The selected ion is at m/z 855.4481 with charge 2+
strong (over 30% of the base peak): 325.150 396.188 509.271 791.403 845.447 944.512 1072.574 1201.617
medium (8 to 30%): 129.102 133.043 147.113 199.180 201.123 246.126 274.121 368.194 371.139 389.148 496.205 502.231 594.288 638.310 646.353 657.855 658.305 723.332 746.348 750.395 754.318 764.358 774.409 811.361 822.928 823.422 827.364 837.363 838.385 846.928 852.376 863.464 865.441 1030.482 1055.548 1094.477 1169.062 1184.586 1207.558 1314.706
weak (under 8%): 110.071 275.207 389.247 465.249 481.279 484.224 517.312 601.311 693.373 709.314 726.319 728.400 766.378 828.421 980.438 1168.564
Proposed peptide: [-17.0265]-QVNALEQVAQEQNKK - confident
Molecular formula: C72H120N22O26 | Theoretical neutral mass: 1708.8744 Da | Matched intensity: 54% | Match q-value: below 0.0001 | Order taken from the database: Q1-V2
What each peak is:
b4+: 396.188
y7+: 845.447
y10+: 1201.617
b3+: 325.150
b5+: 509.271
y9+: 1072.574
y8+: 944.512
b6+: 638.310
prec-NH3++: 846.928
y6+: 774.409
y1-H2O+: 129.102
y1+: 147.113
b8+: 865.441
y9-NH3+: 1055.548
y11+: 1314.706
y5+: 646.353
y13++: 750.395
a4+: 368.194
y10-NH3+: 1184.586
y11++: 657.855
y12++: 693.373
y7-NH3+: 828.421
y10++: 601.311
y3+: 389.247
y2+: 275.207
b7+: 766.378
y4+: 517.312
a5+: 481.279
Apparently also in the isolation window: EVC[+57.0215]LLNQENIM[+15.9949]DSK [z=2] - b3+ 389.148, y4+ 496.205, b4+ 502.231, y6+ 723.332, y7+ 852.376, y8+ 980.438, y9+ 1094.477, y10+ 1207.558

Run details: Proteins were proteolysed with trypsin. These are HCD spectra acquired on Orbitrap Exploris 480.